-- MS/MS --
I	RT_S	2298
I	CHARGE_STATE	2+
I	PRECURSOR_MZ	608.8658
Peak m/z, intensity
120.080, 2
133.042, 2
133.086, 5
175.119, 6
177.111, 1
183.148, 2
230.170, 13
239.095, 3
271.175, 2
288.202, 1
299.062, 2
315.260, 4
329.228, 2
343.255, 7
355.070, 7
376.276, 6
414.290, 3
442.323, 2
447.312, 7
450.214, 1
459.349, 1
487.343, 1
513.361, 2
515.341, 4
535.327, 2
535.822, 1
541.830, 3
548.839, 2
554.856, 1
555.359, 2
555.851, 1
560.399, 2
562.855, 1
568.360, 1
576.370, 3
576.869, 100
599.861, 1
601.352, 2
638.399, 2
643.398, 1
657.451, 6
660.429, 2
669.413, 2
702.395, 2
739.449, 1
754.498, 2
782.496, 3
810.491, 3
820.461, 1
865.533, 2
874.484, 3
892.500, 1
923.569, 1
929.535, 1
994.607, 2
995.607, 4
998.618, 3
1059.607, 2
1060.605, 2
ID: (+229.16)-LATPGLM(+15.99)IR, 0.99
Mass error: -3.4 ppm | Matched intensity: 63% | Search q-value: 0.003 | From protein: Sodium/potassium-transporting ATPase subunit beta-2 (Atp1b2, P14231) | Measured neutral mass: 1215.717 Da
Identified fragments: 175.119 is y1, 288.202 is y2, 702.395 is y6, 874.484 is y8, 343.255 is b1, 414.290 is b2, 515.341 is b3, 669.413 is b5, 782.496 is b6, 929.535 is b7, 271.175 is y2-17, 638.399 is y6-64, 739.449 is y7-64, 865.533 is b7-64, 315.260 is a1, 487.343 is a3, 754.498 is a6, 576.869 is precursor-64(2+), 599.861 is precursor-18(2+), 230.170 is whole tag

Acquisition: The origin of the sample is Mus musculus. Conditions of this sample: material: brain; tmt mix: wobbler and wild type; fraction: 5. Cleavage enzyme: trypsin. Measured on Q Exactive.